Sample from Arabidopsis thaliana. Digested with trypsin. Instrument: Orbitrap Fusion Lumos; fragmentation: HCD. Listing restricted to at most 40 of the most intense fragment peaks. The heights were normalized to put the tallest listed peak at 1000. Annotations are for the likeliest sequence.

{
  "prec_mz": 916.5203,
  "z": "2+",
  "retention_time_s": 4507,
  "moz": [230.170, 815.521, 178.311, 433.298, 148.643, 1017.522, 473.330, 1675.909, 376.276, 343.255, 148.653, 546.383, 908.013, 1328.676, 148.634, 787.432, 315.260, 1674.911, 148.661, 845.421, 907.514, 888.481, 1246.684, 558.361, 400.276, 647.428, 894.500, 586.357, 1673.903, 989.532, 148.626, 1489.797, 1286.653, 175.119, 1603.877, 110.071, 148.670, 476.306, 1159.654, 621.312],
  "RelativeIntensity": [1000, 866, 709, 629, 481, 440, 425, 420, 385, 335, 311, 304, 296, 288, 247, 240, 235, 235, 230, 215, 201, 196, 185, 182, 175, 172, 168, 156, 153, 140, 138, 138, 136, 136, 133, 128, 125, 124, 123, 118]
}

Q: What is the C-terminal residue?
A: Lysine, i.e. K.

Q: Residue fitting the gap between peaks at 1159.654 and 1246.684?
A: Gap: 87.030 | Match: serine (S) | Residue mass: 87.032

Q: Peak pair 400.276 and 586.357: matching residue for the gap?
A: For a gap of 186.081, the match is tryptophan (W), with residue mass 186.079.

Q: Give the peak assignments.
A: 230.170 -> whole tag | 315.260 -> a1 | 343.255 -> b1 | 376.276 -> y1 | 400.276 -> b2 | 433.298 -> y2 | 546.383 -> y3 | 558.361 -> a3 | 586.357 -> b3 | 647.428 -> y4 | 787.432 -> b5 | 815.521 -> y6 | 907.514 -> precursor-H2O 2+ | 908.013 -> precursor-NH3 2+ | 989.532 -> a7 | 1017.522 -> b7 | 1159.654 -> y9 | 1246.684 -> y10 | 1286.653 -> b10 | 1489.797 -> y12

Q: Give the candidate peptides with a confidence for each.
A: [TMT6plex]-LGWSNETPATIGK[TMT6plex] (strong)

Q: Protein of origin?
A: E3 ubiquitin-protein ligase KEG (KEG, Q9FY48), residues 1196 to 1208 (other genes whose proteins hold it: 3).

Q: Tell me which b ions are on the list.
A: b1, b2, b3, b5, b7 and b10.